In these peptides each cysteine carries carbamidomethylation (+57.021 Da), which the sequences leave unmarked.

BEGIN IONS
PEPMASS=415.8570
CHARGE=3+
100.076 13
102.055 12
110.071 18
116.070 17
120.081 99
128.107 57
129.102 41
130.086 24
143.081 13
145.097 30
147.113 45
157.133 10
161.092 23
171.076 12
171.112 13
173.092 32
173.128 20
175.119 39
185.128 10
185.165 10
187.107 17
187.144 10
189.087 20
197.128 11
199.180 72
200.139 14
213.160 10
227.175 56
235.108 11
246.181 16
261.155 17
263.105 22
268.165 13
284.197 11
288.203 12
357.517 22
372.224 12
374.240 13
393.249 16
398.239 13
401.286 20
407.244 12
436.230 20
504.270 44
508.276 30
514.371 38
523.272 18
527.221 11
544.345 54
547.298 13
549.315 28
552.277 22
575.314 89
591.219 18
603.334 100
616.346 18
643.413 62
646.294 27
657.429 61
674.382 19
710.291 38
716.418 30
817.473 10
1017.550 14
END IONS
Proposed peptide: GDRM(ox)DFDFVK
Conf.: 0.99
Modified residues: oxidation on M4 | Molecular formula: C54H80N14O18S | Calculated mass: 1244.5496 Da | Precursor mass error: -0.3 ppm | Bond coverage: 5 of 9 | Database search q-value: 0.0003 | Neutral mass: 1244.549 Da | Residues the ladder does not order: G1-D5
Marked peaks: 120.081 F immonium, 129.102 y1-H2O, 130.086 y1-NH3, 147.113 y1, 197.128 y3^2, 246.181 y2, 393.249 y3, 508.276 y4, 527.221 b5-CH4SO, 591.219 b5

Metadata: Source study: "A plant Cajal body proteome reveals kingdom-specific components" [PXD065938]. This one is from Nicotiana benthamiana. Sample conditions: material: leaf nuclear fractions and isolated Cajal bodies; extract: fluorescence-activated sorted nuclei and particles, crosslink reversed; method: label-free, Orbitrap Exploris 480, top20 HCD; pooled peak list. enzyme=trypsin. The peak lists were processed by MaxQuant, which moves fragments of known charge to their 1+ m/z.